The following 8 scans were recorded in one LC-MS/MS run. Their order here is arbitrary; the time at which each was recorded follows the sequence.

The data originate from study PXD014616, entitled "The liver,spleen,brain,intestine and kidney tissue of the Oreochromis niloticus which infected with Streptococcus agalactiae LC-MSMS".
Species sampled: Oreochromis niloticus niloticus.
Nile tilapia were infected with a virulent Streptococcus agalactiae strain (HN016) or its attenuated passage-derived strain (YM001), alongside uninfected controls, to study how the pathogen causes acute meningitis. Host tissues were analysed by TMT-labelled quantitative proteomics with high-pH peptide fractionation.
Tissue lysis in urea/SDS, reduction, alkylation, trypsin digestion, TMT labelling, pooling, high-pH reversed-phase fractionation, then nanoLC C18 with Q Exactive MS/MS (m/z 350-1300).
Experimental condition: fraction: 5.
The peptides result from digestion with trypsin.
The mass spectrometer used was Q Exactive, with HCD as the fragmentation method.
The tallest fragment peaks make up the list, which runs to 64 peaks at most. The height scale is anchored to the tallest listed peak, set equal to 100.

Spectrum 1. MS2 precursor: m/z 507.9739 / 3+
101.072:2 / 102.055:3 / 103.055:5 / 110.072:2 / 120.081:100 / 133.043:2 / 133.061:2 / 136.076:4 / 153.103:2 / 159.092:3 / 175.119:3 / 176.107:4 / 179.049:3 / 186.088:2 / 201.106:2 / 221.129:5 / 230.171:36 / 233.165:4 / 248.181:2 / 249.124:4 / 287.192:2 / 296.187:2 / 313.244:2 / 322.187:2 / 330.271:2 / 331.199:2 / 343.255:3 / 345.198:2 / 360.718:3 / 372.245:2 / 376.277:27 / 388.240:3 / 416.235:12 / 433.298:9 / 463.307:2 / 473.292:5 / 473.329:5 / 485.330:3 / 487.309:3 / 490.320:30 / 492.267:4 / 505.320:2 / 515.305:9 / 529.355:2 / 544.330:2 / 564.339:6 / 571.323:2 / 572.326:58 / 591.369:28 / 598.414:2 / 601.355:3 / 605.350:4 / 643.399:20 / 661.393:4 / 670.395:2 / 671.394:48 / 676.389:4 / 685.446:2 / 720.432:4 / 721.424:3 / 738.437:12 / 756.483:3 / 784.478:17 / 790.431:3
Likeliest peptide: [TMT6plex]-GEVGVLFTNK[TMT6plex]
Match confidence: confident, 99%
Peak annotations: 102.055 [imm(E)]; 120.081 [imm(F)]; 221.129 [internal FT-CO]; 230.171 [intact tag]; 249.124 [internal FT]; 287.192 [b1]; 296.187 [y3²⁺]; 360.718 [y4-H2O²⁺]; 376.277 [y1]; 388.240 [a2]; 416.235 [b2]; 473.292 [y2-NH3]; 487.309 [a3]; 490.320 [y2]; 515.305 [b3]; 544.330 [a4]; 572.326 [b4]; 591.369 [y3]; 643.399 [a5]; 671.394 [b5]; 720.432 [y4-H2O]; 738.437 [y4]; 756.483 [a6]; 784.478 [b6]
RT: 60.7 min

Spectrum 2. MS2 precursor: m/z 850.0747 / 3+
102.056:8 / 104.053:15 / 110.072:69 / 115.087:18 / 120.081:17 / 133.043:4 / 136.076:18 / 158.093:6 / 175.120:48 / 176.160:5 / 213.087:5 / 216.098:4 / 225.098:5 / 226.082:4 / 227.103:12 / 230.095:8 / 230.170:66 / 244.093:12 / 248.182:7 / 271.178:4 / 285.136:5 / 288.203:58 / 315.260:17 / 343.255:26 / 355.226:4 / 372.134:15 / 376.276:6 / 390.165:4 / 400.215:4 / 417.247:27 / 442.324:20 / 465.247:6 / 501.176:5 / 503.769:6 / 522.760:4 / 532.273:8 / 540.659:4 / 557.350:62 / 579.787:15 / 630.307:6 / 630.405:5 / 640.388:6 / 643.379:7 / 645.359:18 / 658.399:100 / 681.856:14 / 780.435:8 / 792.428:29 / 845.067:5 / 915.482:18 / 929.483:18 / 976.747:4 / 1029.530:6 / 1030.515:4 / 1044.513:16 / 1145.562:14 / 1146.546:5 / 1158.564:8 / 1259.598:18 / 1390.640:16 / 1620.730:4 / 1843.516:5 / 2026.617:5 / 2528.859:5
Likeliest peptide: [TMT6plex]-IVDTPC[Carbamidomethyl]NEMNTDHFLDEIR
Match confidence: confident, 99%
Peak annotations: 102.056 [imm(E)]; 104.053 [imm(M)]; 110.072 [imm(H)]; 120.081 [imm(F)]; 133.043 [imm(C(cam))]; 158.093 [y1-NH3]; 175.120 [y1]; 216.098 [internal NT]; 226.082 [internal NE-H2O]; 230.170 [intact tag]; 244.093 [internal NE]; 271.178 [y2-NH3]; 285.136 [internal HF]; 288.203 [y2]; 315.260 [a1]; 343.255 [b1]; 372.134 [internal PC[Carbamidomethyl]N]; 417.247 [y3]; 442.324 [b2]; 465.247 [y7²⁺]; 501.176 [internal PC[Carbamidomethyl]NE]; 522.760 [y8²⁺]; 532.273 [y4]; 557.350 [b3]; 630.307 [y10²⁺]; 630.405 [a4]; 640.388 [b4-H2O]; 645.359 [y5]; 658.399 [b4]; 792.428 [y6]; 915.482 [b6]; 929.483 [y7]; 1029.530 [b7]; 1044.513 [y8]; 1145.562 [y9]; 1158.564 [b8]; 1259.598 [y10]; 1390.640 [y11]
RT: 71.9 min

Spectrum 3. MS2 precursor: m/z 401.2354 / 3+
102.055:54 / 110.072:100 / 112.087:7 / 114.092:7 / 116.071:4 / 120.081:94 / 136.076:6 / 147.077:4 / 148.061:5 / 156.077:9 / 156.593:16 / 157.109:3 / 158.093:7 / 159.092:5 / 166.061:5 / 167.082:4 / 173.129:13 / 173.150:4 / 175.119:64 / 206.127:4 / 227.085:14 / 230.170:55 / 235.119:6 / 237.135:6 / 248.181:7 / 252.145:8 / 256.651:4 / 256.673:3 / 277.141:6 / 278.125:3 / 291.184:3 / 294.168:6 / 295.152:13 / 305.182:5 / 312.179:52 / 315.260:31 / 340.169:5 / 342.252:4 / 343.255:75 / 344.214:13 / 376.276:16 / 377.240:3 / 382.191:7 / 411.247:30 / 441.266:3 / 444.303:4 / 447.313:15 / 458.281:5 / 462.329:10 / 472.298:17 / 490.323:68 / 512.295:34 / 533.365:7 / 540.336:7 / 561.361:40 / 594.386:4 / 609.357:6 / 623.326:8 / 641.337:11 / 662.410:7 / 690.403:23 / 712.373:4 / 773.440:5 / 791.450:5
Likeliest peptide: [TMT6plex]-IFAETVHR
Match confidence: confident, 99%
Peak annotations: 102.055 [imm(E)]; 110.072 [imm(H)]; 112.087 [imm(R-NH3)]; 120.081 [imm(F)]; 156.593 [y2²⁺]; 157.109 [y1-H2O]; 158.093 [y1-NH3]; 175.119 [y1]; 206.127 [y3²⁺]; 230.170 [intact tag]; 237.135 [internal VH]; 256.651 [y4²⁺]; 294.168 [y2-H2O]; 295.152 [y2-NH3]; 312.179 [y2]; 315.260 [a1]; 343.255 [b1]; 411.247 [y3]; 462.329 [a2]; 490.323 [b2]; 512.295 [y4]; 533.365 [a3]; 561.361 [b3]; 623.326 [y5-H2O]; 641.337 [y5]; 662.410 [a4]; 690.403 [b4]; 712.373 [y6]; 773.440 [b5-H2O]; 791.450 [b5]
RT: 37.9 min

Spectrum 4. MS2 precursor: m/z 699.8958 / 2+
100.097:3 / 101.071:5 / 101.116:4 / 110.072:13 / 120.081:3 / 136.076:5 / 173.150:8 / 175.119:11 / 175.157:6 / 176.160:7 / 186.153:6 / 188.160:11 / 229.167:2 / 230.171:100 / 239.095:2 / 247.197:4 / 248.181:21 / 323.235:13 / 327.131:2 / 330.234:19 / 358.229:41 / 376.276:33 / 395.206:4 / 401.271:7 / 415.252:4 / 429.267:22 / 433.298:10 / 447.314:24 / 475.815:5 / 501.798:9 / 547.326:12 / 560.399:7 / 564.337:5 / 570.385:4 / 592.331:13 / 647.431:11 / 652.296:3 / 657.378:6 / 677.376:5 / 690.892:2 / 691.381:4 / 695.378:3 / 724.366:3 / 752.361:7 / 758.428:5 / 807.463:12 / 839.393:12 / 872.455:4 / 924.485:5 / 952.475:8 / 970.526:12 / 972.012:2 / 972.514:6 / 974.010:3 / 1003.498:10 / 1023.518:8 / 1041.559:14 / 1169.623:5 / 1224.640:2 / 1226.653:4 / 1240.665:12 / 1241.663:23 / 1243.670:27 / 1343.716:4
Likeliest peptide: [TMT6plex]-QAYC[Carbamidomethyl]SIAK[TMT6plex]
Match confidence: confident, 99%
Peak annotations: 101.071 [imm(Q)]; 136.076 [imm(Y)]; 230.171 [intact tag]; 330.234 [a1]; 358.229 [b1]; 376.276 [y1]; 401.271 [a2]; 429.267 [b2]; 447.314 [y2]; 560.399 [y3]; 564.337 [a3]; 592.331 [b3]; 647.431 [y4]; 690.892 [precursor-H2O²⁺]; 691.381 [precursor-NH3²⁺]; 724.366 [a4]; 752.361 [b4]; 807.463 [y5]; 839.393 [b5]; 924.485 [a6]; 952.475 [b6]; 970.526 [y6]; 1023.518 [b7]; 1041.559 [y7]
RT: 37.9 min

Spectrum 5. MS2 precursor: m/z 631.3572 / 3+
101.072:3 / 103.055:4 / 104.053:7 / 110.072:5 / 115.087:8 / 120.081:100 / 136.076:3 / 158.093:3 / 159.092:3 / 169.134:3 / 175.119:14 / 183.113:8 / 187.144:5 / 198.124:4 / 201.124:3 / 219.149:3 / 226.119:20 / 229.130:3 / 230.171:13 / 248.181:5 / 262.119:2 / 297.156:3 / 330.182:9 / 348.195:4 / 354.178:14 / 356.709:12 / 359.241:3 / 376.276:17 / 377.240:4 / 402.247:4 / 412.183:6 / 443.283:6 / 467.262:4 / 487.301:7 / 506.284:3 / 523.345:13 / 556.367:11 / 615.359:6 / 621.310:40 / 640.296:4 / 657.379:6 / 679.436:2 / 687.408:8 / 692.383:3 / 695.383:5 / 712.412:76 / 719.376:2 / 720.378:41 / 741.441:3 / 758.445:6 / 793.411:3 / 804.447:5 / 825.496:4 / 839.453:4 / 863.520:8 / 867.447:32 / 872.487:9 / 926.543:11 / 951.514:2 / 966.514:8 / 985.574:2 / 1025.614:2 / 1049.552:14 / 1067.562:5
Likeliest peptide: [TMT6plex]-FEDVFVTIPQQIAR
Match confidence: confident, 99%
Peak annotations: 101.072 [imm(Q)]; 120.081 [imm(F)]; 158.093 [y1-NH3]; 175.119 [y1]; 183.113 [internal VT-H2O]; 198.124 [internal PQ-CO]; 201.124 [internal VT]; 226.119 [internal PQ]; 229.130 [y2-NH3]; 230.171 [intact tag]; 348.195 [y6-NH3²⁺]; 354.178 [internal PQQ]; 356.709 [y6²⁺]; 359.241 [y3]; 377.240 [b1]; 467.262 [internal IPQQ]; 487.301 [y4]; 506.284 [b2]; 615.359 [y5]; 621.310 [b3]; 692.383 [a4]; 695.383 [y6-NH3]; 712.412 [y6]; 720.378 [b4]; 825.496 [y7]; 839.453 [a5]; 867.447 [b5]; 926.543 [y8]; 966.514 [b6]; 1025.614 [y9]; 1049.552 [b7-H2O]; 1067.562 [b7]
RT: 83.5 min

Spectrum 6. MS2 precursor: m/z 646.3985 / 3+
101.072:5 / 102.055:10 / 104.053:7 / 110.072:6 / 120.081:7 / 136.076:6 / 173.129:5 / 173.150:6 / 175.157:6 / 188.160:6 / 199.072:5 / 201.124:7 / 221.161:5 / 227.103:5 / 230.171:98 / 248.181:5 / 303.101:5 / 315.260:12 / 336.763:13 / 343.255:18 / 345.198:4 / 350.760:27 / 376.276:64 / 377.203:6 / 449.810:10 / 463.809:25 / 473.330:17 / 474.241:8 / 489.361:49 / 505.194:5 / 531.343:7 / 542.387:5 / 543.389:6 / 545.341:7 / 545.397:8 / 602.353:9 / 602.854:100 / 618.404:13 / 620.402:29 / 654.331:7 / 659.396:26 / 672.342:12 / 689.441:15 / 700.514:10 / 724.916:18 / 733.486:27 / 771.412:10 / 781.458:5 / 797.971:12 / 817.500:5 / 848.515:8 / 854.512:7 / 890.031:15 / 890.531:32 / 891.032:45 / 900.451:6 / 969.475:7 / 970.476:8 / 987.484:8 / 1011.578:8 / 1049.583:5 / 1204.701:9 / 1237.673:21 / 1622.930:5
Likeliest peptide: [TMT6plex]-LK[TMT6plex]PEYDIMLK[TMT6plex]
Match confidence: confident, 99%
Peak annotations: 102.055 [imm(E)]; 104.053 [imm(M)]; 136.076 [imm(Y)]; 227.103 [internal PE]; 230.171 [intact tag]; 315.260 [a1]; 343.255 [b1]; 350.760 [b2²⁺]; 376.276 [y1]; 463.809 [b4²⁺]; 489.361 [y2]; 505.194 [internal PEYD]; 545.341 [b5²⁺]; 602.854 [b6²⁺]; 620.402 [y3]; 659.396 [b7²⁺]; 700.514 [b2]; 724.916 [b8²⁺]; 733.486 [y4]; 781.458 [b9²⁺]; 797.971 [y9²⁺]; 848.515 [y5]; 1011.578 [y6]; 1204.701 [b6]; 1237.673 [y8]
RT: 64.6 min

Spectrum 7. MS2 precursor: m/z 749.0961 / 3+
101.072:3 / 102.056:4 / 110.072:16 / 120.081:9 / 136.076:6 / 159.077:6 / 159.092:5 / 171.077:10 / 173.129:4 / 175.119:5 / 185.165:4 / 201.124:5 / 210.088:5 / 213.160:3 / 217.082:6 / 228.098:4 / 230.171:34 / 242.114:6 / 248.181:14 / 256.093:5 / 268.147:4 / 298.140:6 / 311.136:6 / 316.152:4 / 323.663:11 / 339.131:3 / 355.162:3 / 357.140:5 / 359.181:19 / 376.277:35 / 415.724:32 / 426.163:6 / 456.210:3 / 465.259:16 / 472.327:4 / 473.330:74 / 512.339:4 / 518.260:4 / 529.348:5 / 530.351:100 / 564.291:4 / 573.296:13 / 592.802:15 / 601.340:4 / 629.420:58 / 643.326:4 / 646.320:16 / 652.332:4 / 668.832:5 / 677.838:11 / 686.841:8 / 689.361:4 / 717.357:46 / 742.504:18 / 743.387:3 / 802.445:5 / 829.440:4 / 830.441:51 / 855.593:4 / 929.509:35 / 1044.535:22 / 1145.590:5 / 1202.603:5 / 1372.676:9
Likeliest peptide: [TMT6plex]-AGC[Carbamidomethyl]QAIVDTGTSLIVGPK[TMT6plex]
Match confidence: confident, 99%
Peak annotations: 101.072 [imm(Q)]; 159.077 [internal TG]; 173.129 [internal SL-CO]; 185.165 [internal IV-CO]; 201.124 [internal SL]; 213.160 [internal IV]; 217.082 [internal DT]; 230.171 [intact tag]; 298.140 [internal VDT-H2O]; 316.152 [internal VDT]; 376.277 [y1]; 473.330 [y2]; 512.339 [y3-H2O]; 518.260 [b3]; 530.351 [y3]; 629.420 [y4]; 646.320 [b4]; 689.361 [a5]; 717.357 [b5]; 742.504 [y5]; 802.445 [a6]; 830.441 [b6]; 855.593 [y6]; 929.509 [b7]; 1044.535 [b8]; 1145.590 [b9]; 1202.603 [b10]; 1372.676 [b12-H2O]
RT: 73.4 min

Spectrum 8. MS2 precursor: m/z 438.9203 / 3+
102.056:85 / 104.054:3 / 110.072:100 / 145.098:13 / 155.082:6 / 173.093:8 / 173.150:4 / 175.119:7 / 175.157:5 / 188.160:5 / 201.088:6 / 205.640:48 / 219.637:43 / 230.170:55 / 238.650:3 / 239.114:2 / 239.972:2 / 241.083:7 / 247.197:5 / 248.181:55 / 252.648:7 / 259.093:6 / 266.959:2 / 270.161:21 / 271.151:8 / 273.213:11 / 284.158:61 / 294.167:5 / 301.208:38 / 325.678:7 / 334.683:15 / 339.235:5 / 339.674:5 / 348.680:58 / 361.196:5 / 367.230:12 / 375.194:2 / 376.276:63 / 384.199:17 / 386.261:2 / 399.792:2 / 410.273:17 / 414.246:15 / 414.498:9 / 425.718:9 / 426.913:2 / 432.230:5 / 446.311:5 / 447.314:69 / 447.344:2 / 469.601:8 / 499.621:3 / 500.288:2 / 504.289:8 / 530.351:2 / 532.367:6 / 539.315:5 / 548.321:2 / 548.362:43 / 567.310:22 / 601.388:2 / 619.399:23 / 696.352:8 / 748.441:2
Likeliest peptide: [TMT6plex]-AHEEATAK[TMT6plex]
Match confidence: confident, 99%
Peak annotations: 102.056 [imm(E)]; 110.072 [imm(H)]; 145.098 [internal AT-CO]; 155.082 [internal AT-H2O]; 173.093 [internal AT]; 201.088 [internal EA]; 219.637 [b2²⁺]; 230.170 [intact tag]; 241.083 [internal EE-H2O]; 259.093 [internal EE]; 273.213 [a1]; 284.158 [b3²⁺]; 301.208 [b1]; 339.674 [b4-H2O²⁺]; 348.680 [b4²⁺]; 375.194 [b5-H2O²⁺]; 376.276 [y1]; 384.199 [b5²⁺]; 410.273 [a2]; 425.718 [b6-H2O²⁺]; 447.314 [y2]; 530.351 [y3-H2O]; 539.315 [a3]; 548.362 [y3]; 567.310 [b3]; 601.388 [y4-H2O]; 619.399 [y4]; 696.352 [b4]; 748.441 [y5]
RT: 13.8 min